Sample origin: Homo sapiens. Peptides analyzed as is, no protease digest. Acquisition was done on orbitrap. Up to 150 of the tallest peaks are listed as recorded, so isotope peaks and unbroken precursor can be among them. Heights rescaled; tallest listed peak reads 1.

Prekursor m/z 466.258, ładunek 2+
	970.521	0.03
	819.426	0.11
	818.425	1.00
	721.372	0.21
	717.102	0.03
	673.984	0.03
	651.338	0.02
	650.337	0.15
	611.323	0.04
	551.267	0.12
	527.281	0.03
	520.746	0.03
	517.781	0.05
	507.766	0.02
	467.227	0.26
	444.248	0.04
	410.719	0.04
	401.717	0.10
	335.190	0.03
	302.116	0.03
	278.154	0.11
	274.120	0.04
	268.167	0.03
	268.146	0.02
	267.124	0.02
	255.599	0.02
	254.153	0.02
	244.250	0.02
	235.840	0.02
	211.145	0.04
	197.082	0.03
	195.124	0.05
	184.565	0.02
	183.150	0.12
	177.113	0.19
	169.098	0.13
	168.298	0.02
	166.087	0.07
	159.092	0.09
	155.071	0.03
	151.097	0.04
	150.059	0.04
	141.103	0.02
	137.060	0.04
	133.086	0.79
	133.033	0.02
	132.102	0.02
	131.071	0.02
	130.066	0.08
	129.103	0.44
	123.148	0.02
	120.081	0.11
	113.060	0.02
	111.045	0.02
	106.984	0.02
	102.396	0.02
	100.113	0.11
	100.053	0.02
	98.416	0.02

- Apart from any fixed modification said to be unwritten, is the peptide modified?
  The answer is no.

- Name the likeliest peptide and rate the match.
  #1 LPAVSWKM [99%]

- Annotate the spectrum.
  * 150.059 = y1
* 159.092 = Imm-W
* 183.150 = a2
* 211.145 = b2
* 268.167 = int(PAV)
* 278.154 = y2
* 551.267 = y4
* 650.337 = y5
* 651.338 = y5 M+1
* 721.372 = y6
* 818.425 = y7
* 819.426 = y7 M+1

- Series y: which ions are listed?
  y1, y2, y4, y5, y6 and y7.

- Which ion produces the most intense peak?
  m/z 818.425 = y7; the last 7 residues (PAVSWKM), charge 1+.

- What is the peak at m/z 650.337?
  Ion: y5. m/z: 650.337. Corresponds to the last 5 residues (VSWKM), charge 1+.

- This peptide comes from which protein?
  Catenin alpha-1 (CTNNA1, P35221), residues 854 to 861.